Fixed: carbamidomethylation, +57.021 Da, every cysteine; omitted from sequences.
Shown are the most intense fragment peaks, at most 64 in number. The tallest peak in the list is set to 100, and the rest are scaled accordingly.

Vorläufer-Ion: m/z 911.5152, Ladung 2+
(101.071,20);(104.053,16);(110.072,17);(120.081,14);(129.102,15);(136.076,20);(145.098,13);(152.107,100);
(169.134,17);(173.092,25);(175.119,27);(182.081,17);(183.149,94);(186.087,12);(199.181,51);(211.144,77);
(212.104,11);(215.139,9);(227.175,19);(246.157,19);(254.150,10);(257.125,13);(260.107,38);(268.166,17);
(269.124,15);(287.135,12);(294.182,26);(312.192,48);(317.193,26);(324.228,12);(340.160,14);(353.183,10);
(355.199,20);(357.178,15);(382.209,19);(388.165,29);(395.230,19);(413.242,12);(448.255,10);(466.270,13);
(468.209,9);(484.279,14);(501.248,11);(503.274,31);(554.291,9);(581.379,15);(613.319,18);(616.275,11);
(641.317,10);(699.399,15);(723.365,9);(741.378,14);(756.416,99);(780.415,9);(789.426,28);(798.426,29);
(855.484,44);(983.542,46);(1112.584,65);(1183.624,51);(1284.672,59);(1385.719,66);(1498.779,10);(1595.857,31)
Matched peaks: y1 +R at 175.12 | y2 +A at 246.16 | y3 +A at 317.19 | y4 +W at 503.27 | y5 +K[+68.0262] at 699.40 | y6 +G at 756.42 | y7 +V at 855.48 | y8 +Q at 983.54 | y9 +E at 1112.58 | y10 +A at 1183.62 | y11 +T at 1284.67 | y12 +T at 1385.72 | y14 +PL at 1595.86 | y14++ at 798.43 | b2 +LI at 227.18 | b3 +P at 324.23 | y14-H2O++ at 789.43 | a2 at 199.18 | internal TA-CO at 145.10 | internal TA at 173.09 | internal IP-CO at 183.15 | internal IP at 211.14 | internal LT at 215.14 | internal GK[+68.0262] at 254.15 | internal PLT-H2O at 294.18 | internal PLT at 312.19 | internal EQV at 357.18 | internal PLTT at 413.24 | internal PLTTA at 484.28 | internal PLTTAE at 613.32 | imm Q at 101.07
Top candidate: LIPLTTAEQVGK[+68.0262]WAAR
Chance of being right: 0.99
Other candidates: none found
Modified residues: crotonylation on K12
Chemical formula: C84H136N22O23
Calculated monoisotopic mass: 1821.0149 Da
Error: +0.5 ppm
Intensity explained: 66%
Cleavages seen: 14 of 15
Taxon: Escherichia coli
Order not fixed by the main ion series: none

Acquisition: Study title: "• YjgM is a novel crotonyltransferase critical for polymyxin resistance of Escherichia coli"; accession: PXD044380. Material from Escherichia coli was analysed. Protease: trypsin. Instrument = Q Exactive; fragmentation = HCD.